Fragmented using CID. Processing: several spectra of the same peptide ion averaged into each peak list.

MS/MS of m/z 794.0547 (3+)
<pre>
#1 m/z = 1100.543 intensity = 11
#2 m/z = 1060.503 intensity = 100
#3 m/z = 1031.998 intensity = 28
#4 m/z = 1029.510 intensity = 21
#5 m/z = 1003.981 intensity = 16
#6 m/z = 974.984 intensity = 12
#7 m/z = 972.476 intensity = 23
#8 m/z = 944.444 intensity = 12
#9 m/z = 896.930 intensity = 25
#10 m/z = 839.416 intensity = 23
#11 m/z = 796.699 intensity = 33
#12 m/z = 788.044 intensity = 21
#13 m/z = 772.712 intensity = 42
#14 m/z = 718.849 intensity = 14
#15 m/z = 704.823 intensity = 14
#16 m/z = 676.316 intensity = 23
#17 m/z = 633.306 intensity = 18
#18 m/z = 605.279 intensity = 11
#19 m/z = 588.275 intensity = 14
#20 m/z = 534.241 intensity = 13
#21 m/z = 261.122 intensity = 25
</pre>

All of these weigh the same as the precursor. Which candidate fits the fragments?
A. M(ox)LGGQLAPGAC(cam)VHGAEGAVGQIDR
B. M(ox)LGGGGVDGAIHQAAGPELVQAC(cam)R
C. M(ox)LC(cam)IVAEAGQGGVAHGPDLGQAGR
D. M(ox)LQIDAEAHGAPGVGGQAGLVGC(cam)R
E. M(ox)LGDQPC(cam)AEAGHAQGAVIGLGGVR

Answer: B
Matching b and y ions: 7 for A, 17 for B, 4 for C, 2 for D and 3 for E.

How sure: 99%
Peaks accounted for: 261.122 = b2, 534.241 = y4, 588.275 = b7, 605.279 = b13(2+), 633.306 = y5, 676.316 = b15(2+), 704.823 = b16(2+), 718.849 = y13(2+), 772.712 = precursor-CH4SO(3+), 788.044 = precursor-H2O(3+), 839.416 = y16(2+), 896.930 = y17(2+), 944.444 = b11, 972.476 = y8, 974.984 = y19(2+), 1029.510 = y9, 1031.998 = y21(2+), 1060.503 = y22(2+), 1100.543 = y10